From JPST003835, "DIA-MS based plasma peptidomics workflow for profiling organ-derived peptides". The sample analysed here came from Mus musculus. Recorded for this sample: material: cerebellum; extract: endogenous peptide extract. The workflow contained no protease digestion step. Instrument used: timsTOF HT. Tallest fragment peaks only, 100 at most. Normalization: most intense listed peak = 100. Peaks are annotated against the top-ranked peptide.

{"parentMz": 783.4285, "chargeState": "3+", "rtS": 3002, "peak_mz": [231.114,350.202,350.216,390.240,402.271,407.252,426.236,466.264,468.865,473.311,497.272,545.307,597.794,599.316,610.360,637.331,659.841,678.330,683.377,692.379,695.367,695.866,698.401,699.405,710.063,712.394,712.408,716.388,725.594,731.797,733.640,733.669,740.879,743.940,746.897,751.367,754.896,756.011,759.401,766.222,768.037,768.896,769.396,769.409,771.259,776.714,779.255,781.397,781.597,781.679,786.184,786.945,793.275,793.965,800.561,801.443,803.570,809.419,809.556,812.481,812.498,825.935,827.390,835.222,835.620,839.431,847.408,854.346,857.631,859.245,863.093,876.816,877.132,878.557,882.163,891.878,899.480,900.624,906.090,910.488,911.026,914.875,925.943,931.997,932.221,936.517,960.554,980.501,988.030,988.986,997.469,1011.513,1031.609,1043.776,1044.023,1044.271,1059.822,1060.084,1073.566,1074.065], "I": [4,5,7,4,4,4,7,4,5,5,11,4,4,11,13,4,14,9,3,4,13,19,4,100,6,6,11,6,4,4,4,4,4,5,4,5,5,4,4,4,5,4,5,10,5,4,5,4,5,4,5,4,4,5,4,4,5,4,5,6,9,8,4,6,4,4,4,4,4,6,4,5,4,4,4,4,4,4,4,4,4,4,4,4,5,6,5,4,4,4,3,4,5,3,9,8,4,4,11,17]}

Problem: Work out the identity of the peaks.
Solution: {"y7 2+": 350.202, "y4": 402.271, "PEAK internal": 426.236, "y5": 473.311, "PEAKA internal": 497.272, "b5": 599.316, "PEAKAI internal": 610.360, "b10 2+": 659.841, "b11 2+": 695.367, "b11 2+ isotope": 695.866, "y7": 699.405, "b6": 712.394, "y13 2+": 754.896, "b12 2+": 768.896, "b12 2+ isotope": 769.396, "y8": 812.481, "y18 2+": 1060.084, "b18 2+": 1073.566, "b18 2+ isotope": 1074.065}

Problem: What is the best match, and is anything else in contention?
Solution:
1. TQQQLIKYWEAFLPEAKAIA (confidence 99%)

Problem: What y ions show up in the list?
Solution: y4, y5, y7, y8, y13 and y18.

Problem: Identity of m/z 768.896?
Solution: Ion: b12 2+. m/z: 768.896. Corresponds to the first 12 residues (TQQQLIKYWEAF), charge 2+.

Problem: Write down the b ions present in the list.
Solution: b5, b6, b10, b11, b12 and b18.